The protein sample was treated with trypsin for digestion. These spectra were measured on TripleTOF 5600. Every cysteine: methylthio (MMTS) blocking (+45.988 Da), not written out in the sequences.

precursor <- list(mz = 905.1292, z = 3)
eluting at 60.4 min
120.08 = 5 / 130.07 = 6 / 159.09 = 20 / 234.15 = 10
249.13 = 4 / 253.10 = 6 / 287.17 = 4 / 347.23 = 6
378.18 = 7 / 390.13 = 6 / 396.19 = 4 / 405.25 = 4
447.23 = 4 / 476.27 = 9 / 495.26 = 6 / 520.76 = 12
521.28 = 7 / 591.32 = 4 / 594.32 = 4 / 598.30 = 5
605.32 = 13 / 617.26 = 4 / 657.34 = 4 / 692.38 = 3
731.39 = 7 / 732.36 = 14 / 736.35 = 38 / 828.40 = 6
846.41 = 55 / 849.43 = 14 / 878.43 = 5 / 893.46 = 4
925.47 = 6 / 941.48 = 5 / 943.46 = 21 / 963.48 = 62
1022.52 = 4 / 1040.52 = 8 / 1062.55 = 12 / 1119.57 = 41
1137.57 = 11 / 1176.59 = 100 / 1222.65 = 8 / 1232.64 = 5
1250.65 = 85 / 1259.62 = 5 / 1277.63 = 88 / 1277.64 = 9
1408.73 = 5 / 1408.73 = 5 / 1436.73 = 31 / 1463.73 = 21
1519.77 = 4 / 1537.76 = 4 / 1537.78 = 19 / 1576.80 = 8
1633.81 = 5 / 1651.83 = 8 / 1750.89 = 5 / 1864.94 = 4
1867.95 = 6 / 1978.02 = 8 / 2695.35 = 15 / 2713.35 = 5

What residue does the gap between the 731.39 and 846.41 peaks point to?
Here the gap is 115.02, a match for aspartate (D) with its residue mass of 115.03.

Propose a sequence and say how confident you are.
* FTFVVHDPPPLWTGGVNIMEEISK - secure, 99%

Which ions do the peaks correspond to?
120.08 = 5 immonium F / 130.07 = 6 ? / 159.09 = 20 immonium W / 234.15 = 10 y2
249.13 = 4 b2 / 253.10 = 6 HD internal / 287.17 = 4 ? / 347.23 = 6 y3
378.18 = 7 b3-H2O / 390.13 = 6 MEE internal / 396.19 = 4 b3 / 405.25 = 4 PPPL internal
447.23 = 4 ? / 476.27 = 9 y4 / 495.26 = 6 b4 / 520.76 = 12 b9 2+
521.28 = 7 ? / 591.32 = 4 PPPLW internal / 594.32 = 4 b5 / 598.30 = 5 ?
605.32 = 13 y5 / 617.26 = 4 ? / 657.34 = 4 ? / 692.38 = 3 PPPLWT internal
731.39 = 7 b6 / 732.36 = 14 y13 2+ / 736.35 = 38 y6 / 828.40 = 6 b7-H2O
846.41 = 55 b7 / 849.43 = 14 y7 / 878.43 = 5 ? / 893.46 = 4 ?
925.47 = 6 ? / 941.48 = 5 ? / 943.46 = 21 b8 / 963.48 = 62 y8
1022.52 = 4 ? / 1040.52 = 8 b9 / 1062.55 = 12 y9 / 1119.57 = 41 y10
1137.57 = 11 b10 / 1176.59 = 100 y11 / 1222.65 = 8 a11 / 1232.64 = 5 b11-H2O
1250.65 = 85 b11 / 1259.62 = 5 y12-H2O / 1277.63 = 88 ? / 1277.64 = 9 y12
1408.73 = 5 ? / 1408.73 = 5 a12 / 1436.73 = 31 b12 / 1463.73 = 21 y13
1519.77 = 4 b13-H2O / 1537.76 = 4 ? / 1537.78 = 19 b13 / 1576.80 = 8 y14
1633.81 = 5 b15-H2O / 1651.83 = 8 b15 / 1750.89 = 5 b16 / 1864.94 = 4 b17
1867.95 = 6 y17 / 1978.02 = 8 b18 / 2695.35 = 15 ? / 2713.35 = 5 parent

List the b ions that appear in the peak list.
b2, b3, b4, b5, b6, b7, b8, b9, b10, b11, b12, b13, b15, b16, b17 and b18.

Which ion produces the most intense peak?
Identity of m/z 1176.59: y11 - the last 11 residues (GGVNIMEEISK), charge 1+.

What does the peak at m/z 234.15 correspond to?
Identity of m/z 234.15: y2 - the last 2 residues (SK), charge 1+.

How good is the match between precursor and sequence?
Theoretical m/z = 905.1280, thus error = +1.3 ppm.